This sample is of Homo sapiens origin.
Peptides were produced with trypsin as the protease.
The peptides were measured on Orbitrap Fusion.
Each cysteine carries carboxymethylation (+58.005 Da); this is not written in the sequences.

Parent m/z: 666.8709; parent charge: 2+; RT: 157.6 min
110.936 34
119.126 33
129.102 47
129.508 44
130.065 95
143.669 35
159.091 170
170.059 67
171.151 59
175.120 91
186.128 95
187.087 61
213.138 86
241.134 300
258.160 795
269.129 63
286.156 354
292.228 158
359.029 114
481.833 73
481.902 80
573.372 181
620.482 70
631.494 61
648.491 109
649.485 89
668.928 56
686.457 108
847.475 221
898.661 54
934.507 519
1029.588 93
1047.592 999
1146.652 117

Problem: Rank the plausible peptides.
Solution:
1) WVLSCLATLLR - high

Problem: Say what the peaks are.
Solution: Imm-W at 159.091, y1+ at 175.120, a2+ at 258.160, b2+ at 286.156, y5+ at 573.372, y6+ at 686.457, y7+ at 847.475, y8+ at 934.507, y9-H2O+ at 1029.588, y9+ at 1047.592, y10+ at 1146.652

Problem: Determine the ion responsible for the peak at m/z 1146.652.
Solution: m/z 1146.652 corresponds to y10+, i.e. the last 10 residues (VLSCLATLLR), charge 1+.

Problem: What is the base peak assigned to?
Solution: m/z 1047.592 is assigned as y9+, that is, the last 9 residues (LSCLATLLR), charge 1+.

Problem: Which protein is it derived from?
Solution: RRP12-like protein (RRP12, Q5JTH9), residues 212 to 222.

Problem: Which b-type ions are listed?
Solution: b2.